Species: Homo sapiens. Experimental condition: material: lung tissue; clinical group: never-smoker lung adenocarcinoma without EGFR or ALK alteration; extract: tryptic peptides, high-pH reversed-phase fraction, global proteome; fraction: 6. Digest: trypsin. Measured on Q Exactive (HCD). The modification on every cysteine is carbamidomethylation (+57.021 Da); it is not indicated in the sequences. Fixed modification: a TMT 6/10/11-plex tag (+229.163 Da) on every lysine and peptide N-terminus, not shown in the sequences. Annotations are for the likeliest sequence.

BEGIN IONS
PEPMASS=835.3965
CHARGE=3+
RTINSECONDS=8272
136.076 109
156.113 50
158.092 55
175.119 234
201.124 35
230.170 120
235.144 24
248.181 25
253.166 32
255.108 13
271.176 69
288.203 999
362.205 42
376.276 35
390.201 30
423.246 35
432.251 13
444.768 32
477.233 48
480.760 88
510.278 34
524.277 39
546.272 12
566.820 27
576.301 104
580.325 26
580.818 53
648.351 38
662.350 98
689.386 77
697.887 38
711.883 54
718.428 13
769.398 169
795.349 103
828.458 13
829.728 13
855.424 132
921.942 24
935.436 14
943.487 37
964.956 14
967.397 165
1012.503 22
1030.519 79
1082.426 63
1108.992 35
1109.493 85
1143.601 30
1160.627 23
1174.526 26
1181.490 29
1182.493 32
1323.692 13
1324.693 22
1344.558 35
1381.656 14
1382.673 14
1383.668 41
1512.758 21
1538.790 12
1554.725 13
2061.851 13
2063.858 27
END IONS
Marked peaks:
y1 +R 175.119
y2 +I 288.203
y6 795.349
y8 +GD 967.397
y9 +D 1082.426
y10 +V 1181.490
y11 +Y 1344.558
b1 +C 390.201
b2 +S 477.233
b3 +V 576.301
b4 +I 689.386
b5^2+ +R 423.246
b6^2+ +D 480.760
b7^2+ +S 524.277
b8 +L 1160.627
b8^2+ 580.818
b9 +Y 1323.692
b9^2+ 662.350
b10^2+ +V 711.883
b11^2+ +D 769.398
b13^2+ +GD 855.424
b14^2+ +C 935.436
b17^2+ +TMD 1108.992
y1-NH3 158.092
y2-NH3 271.176
b5-NH3 828.458
b6-NH3 943.487
b7-NH3 1030.519
b8-NH3 1143.601
a1 362.205
parent-NH3^3+ 829.728
internal SL 201.124
immonium Y 136.076
tag ion 230.170
b17^2+ iso1 1109.493
y10 iso1 1182.493
Rank 1: CSVIRDSLYVDGDCTMDIR
Chance of being right: 99%
Elemental formula: C100[13C]4H171N28[15N]O36S3; Calculated monoisotopic mass: 2503.1708 Da; Explained intensity: 83%; Protein match: Profilin-2 (PFN2, P35080); Protein positions: 71-89; Taxon: Homo sapiens; Residues the ladder does not order: G12-D13, T15-D17